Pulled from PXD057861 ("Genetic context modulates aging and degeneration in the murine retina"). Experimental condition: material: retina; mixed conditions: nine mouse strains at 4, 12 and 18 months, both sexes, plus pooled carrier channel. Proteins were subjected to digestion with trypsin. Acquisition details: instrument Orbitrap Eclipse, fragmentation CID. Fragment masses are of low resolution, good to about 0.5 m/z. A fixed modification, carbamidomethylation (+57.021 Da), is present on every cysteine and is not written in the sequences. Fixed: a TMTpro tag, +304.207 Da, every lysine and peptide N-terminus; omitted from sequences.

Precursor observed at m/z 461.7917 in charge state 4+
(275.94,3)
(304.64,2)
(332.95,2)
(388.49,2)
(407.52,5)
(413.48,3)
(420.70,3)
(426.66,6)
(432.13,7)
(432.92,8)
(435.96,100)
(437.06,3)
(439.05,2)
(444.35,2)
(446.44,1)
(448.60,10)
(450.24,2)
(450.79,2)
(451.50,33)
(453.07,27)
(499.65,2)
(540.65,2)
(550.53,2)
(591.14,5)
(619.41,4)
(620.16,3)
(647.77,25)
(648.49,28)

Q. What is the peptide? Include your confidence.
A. KSAPSTGGVK [confident]

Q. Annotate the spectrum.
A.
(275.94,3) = y(2)++
(304.64,2) = none
(332.95,2) = none
(388.49,2) = none
(407.52,5) = none
(413.48,3) = none
(420.70,3) = none
(426.66,6) = y(6)++
(432.13,7) = none
(432.92,8) = none
(435.96,100) = none
(437.06,3) = none
(439.05,2) = none
(444.35,2) = none
(446.44,1) = none
(448.60,10) = b(3)++
(450.24,2) = none
(450.79,2) = none
(451.50,33) = y(1)
(453.07,27) = none
(499.65,2) = none
(540.65,2) = none
(550.53,2) = none
(591.14,5) = b(6)++
(619.41,4) = b(7)++
(620.16,3) = none
(647.77,25) = b(8)++
(648.49,28) = none

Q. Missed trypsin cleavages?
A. Uncut after K1; total 1.